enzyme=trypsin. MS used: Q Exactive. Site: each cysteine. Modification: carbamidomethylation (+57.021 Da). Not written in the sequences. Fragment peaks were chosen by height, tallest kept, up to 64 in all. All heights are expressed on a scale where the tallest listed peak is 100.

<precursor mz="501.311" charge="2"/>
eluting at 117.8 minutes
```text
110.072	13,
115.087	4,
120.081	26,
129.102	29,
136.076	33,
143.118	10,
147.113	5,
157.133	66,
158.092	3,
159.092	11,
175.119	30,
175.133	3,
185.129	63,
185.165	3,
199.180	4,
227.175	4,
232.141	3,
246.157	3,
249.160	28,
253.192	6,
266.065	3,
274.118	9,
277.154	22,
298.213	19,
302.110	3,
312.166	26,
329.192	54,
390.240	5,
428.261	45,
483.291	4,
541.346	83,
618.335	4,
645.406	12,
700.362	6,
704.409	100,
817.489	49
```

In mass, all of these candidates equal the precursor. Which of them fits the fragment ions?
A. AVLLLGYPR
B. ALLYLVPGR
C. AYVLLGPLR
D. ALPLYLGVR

B fits best. Matched fragment ions of the b and y series: 1 for A, 9 for B, 1 for C and 3 for D.

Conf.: firm
Identified fragments: 704.41 -> y6; 541.35 -> y5; 157.13 -> a2; 185.13 -> b2; 329.19 -> y3; 817.49 -> y7; 428.26 -> y4; 136.08 -> imm Y; 175.12 -> y1; 249.16 -> int(LY-CO); 312.17 -> y3-NH3; 277.15 -> int(LY); 298.21 -> b3; 390.24 -> int(LLY); 199.18 -> int(LL-CO); 227.18 -> int(LL); 232.14 -> y2; 158.09 -> y1-NH3